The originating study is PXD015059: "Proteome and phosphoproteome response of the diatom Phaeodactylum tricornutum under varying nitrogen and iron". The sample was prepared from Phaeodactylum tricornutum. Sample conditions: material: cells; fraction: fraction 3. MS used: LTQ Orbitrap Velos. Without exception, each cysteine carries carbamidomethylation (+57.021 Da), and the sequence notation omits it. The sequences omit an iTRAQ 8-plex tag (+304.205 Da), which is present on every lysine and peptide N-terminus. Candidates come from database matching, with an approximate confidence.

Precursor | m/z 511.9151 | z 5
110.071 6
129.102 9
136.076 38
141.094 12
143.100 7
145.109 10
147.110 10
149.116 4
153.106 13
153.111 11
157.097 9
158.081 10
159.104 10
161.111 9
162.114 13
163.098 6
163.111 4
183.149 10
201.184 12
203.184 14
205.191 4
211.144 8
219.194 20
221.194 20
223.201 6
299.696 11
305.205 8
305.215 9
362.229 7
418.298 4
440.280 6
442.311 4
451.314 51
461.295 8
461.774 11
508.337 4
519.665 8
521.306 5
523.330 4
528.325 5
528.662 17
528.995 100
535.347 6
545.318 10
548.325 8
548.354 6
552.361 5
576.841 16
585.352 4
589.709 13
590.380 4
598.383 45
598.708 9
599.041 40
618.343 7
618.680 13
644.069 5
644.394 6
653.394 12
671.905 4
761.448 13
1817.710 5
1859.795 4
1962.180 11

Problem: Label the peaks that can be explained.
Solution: {"129.102": "internal VG-CO", "136.076": "Y immonium", "157.097": "internal VG", "183.149": "internal PL-CO", "211.144": "internal PL", "299.696": "y2++", "305.215": "tag ion", "362.229": "b1", "451.314": "y1", "461.295": "b2", "528.995": "b7+++", "548.325": "internal DK", "576.841": "b6++", "598.383": "y2", "599.041": "b9+++", "653.394": "b10+++", "761.448": "y3"}

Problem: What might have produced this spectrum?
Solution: GVGKSDKPLYFK (99%)

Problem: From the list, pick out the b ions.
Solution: b1, b2, b6, b7, b9 and b10.